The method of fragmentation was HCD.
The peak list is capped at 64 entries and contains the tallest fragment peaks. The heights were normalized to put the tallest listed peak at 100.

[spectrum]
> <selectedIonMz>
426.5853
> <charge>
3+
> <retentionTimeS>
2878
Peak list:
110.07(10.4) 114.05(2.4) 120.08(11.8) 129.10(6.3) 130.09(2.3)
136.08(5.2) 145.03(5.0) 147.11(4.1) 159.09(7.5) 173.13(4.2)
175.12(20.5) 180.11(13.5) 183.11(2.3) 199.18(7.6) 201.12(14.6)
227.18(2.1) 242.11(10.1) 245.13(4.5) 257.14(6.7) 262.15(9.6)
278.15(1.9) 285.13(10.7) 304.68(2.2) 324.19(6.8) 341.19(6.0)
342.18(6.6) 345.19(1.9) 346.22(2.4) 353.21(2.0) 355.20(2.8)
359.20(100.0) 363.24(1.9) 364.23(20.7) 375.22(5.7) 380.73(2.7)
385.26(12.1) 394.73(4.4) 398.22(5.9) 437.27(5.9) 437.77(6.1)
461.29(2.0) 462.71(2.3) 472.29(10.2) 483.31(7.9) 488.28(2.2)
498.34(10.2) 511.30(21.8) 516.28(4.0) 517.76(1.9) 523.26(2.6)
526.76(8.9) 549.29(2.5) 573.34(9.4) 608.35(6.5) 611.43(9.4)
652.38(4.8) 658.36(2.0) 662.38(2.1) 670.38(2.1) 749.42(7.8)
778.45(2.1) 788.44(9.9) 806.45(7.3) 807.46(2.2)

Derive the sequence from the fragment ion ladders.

A precursor at m/z 426.5853 with charge 3+ means a neutral mass of 1276.734 Da.

The y series is read from the C-terminus and starts from water plus a proton (19.018):
y1 175.12: +156.10 = R
y2 262.15: +87.03 = S
y3 359.20: +97.05 = P
y4 472.29: +113.09 = L/I
y5 573.34: +101.05 = T
y6 670.38: +97.04 = P
The last y ion falls 607.36 short of MH+, which corresponds to unidentified residues

Reading the b ions from the N-terminus, with a proton (1.007) as the start:
b2 227.18: +226.17 = tentatively L/I + L/I
b3 364.23: +137.05 = H
b4 511.30: +147.07 = F
b5 608.35: +97.05 = P
b7 806.45: +198.10 = a gap (could be P + T, in either order)

Sequence with mass gaps: [226.17]HFPPTLPSR. L = Leu or Ile.

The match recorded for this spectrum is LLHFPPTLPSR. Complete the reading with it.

- LL: calculated 226.168, observed 226.17
Peptide mass: 1276.729 Da (calculated).

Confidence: 0.99
Matched peaks: 175.12 = y_1 | 262.15 = y_2 | 359.20 = y_3 | 180.11 = y_3(2+) | 472.29 = y_4 | 573.34 = y_5 | 670.38 = y_6 | 227.18 = b_2 | 364.23 = b_3 | 511.30 = b_4 | 608.35 = b_5 | 304.68 = b_5(2+) | 353.21 = b_6(2+) | 806.45 = b_7 | 245.13 = y_2-NH3 | 341.19 = y_3-H2O | 342.18 = y_3-NH3 | 652.38 = y_6-H2O | 749.42 = y_7-H2O | 375.22 = y_7-H2O(2+) | 346.22 = b_3-H2O | 788.44 = b_7-H2O | 394.73 = b_7-H2O(2+) | 199.18 = a_2 | 483.31 = a_4 | 257.14 = HF-CO internal | 285.13 = HF internal | 398.22 = LHF internal | 110.07 = Imm-H | 120.08 = Imm-F